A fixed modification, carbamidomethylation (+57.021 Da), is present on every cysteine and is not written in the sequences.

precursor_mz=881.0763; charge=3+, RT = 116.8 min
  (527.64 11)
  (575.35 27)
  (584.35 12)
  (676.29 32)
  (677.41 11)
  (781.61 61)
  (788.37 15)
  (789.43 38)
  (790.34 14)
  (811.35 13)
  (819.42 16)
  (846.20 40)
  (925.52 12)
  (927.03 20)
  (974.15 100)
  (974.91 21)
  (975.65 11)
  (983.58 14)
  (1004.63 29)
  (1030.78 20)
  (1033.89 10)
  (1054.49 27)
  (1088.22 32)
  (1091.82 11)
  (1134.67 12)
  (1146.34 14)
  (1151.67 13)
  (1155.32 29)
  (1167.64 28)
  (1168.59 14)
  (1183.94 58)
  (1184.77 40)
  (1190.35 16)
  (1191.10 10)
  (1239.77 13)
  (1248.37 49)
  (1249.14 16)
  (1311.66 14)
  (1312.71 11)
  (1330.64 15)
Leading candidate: DSTHQELNELYCFNTLTNQWK
Match confidence: almost certain
Modifications: only the fixed ones
Calculated mass: 2640.1915 Da
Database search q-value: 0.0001
Measured neutral mass: 2640.207 Da
Peak labels: 575.35: y4; 676.29: y5 +T; 789.43: y6 +L; 1004.63: y8 +NT; 1151.67: y9 +F; 1311.66: y10 +C; 811.35: b7; 925.52: b8 +N; 1054.49: b9 +E; 1167.64: b10 +L; 584.35: b10 2+; 1330.64: b11 +Y; 819.42: b13 2+ +CF; 927.03: b15 2+ +NT; 983.58: b16 2+ +L; 1033.89: b17 2+ +T; 1155.32: b19 2+ +NQ; 1248.37: b20 2+ +W; 1134.67: y9-NH3; 677.41: y5 iso1; 790.34: y6 iso1; 1168.59: b10 iso1; 1312.71: y10 iso1

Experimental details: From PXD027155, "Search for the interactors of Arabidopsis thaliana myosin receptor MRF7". Derived from Arabidopsis thaliana. Conditions of this sample: strain: Col-0; material: whole seedlings; genotype: overexpression of GFP-ΔMRF7 (lacking DUF593); treatment: GFP-Trap pull-down; time: 2 weeks; medium: half-strength MS agar; extract: GFP-Trap co-immunoprecipitate, in-gel trypsin digest. Proteolytic enzyme: trypsin. Instrument: LTQ Orbitrap Velos; fragmentation: CID. Fragment tolerance: 0.5 m/z.